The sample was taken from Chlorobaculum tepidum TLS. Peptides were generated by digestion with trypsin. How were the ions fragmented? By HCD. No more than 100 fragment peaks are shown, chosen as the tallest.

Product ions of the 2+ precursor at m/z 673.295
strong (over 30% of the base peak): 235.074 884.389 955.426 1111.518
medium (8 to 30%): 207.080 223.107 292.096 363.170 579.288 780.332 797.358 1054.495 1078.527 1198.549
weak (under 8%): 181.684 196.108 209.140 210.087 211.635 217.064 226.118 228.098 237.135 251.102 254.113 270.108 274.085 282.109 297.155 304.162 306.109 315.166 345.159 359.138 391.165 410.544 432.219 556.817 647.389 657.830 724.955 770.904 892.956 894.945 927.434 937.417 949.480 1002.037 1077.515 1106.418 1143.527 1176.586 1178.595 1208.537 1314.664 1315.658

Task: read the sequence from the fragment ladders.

A precursor at m/z 673.295 with charge 2+ means a neutral mass of 1344.575 Da.

Take water plus a proton (19.018) as the start and read the y series from the C-terminus:
y2 304.162: +285.144 = maybe E + R, or V + W; order not shown
y3 432.219: +128.057 = Q
y4 579.288: +147.069 = F
y? 797.358: +218.070 = maybe A + M(+15.99), or M + S; order not shown
y? 884.389: +87.031 = S
y? 955.426: +71.037 = A
y? 1054.495: +99.069 = V
y? 1111.518: +57.023 = G
y? 1198.549: +87.031 = S
What remains between the final y ion and the whole peptide (MH+)? 147.03 = M(+15.99)

Take a proton (1.007) as the start and read the b series from the N-terminus:
b2 235.074: +234.067 = maybe C + M, or M(+15.99) + S; order not shown
b3 292.096: +57.022 = G
b4 391.165: +99.069 = V

From these steps alone: M[+15.9949]SGVAS{218.070}FQ{285.144}.

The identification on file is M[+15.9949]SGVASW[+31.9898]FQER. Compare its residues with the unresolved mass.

W[+31.9898] weighs 218.069, for the gap of 218.070.
ER weighs 285.144, for the gap of 285.144.
The whole peptide comes to 1344.577 Da, against 1344.575 measured.

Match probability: 0.90
Ion assignments:
955.426 → y7
884.389 → y6
235.074 → b2
1111.518 → y9
292.096 → b3
363.170 → a4
1198.549 → y10
207.080 → a2
1054.495 → y8
797.358 → y5
780.332 → y5-NH3
579.288 → y4
391.165 → b4
432.219 → y3
274.085 → b3-H2O
228.098 → b3-CH4SO
217.064 → b2-H2O
304.162 → y2
306.109 → int SW[+31.9898]
937.417 → y7-H2O
315.166 → int SGVA